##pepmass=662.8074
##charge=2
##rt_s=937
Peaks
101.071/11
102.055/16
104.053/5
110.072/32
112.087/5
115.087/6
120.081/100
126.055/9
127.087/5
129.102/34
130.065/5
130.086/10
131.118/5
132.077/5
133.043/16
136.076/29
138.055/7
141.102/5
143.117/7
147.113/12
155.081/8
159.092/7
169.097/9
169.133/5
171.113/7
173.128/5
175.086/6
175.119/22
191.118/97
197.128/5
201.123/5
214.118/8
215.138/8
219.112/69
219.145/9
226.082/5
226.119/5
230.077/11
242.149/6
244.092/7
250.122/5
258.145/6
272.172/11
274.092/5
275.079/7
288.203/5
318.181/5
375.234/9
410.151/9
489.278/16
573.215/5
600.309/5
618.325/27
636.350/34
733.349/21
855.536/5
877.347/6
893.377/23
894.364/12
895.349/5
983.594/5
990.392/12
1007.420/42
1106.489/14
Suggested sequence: AFVNC(+57.02)DENSRL, 99%
Mods: carbamidomethylation on C5
Chemical formula: C54H85N17O20S
Mass error: +9.4 ppm
Matched intensity: 55%
Source protein: Polymeric immunoglobulin receptor (PIGR, P01833)
Taxon: Homo sapiens
Measured neutral mass: 1323.600 Da
Specificity: one end was not made by the enzyme
Annotated peaks: 102.055 -> imm(E) | 112.087 -> imm(R-NH3) | 120.081 -> imm(F) | 133.043 -> imm(C(cam)) | 191.118 -> a2 | 214.118 -> int(VN) | 219.112 -> b2 | 226.082 -> int(EN-H2O) | 244.092 -> int(EN) | 275.079 -> int(NC(+57.02)) | 288.203 -> y2 | 318.181 -> b3 | 375.234 -> y3 | 489.278 -> y4 | 600.309 -> y5-H2O | 618.325 -> y5 | 733.349 -> y6 | 893.377 -> y7 | 990.392 -> y8-NH3 | 1007.420 -> y8 | 1106.489 -> y9

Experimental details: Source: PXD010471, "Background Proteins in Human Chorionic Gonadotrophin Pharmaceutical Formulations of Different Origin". Source species: Homo sapiens. Formulations dissolved in 50 mM TEAB, reduced with DTT, alkylated with iodoacetamide, trypsin-digested overnight; LC-MS/MS on a Q Exactive. Protein cleavage by trypsin. Mass spectrometer: Q Exactive. Fragmentation method: HCD.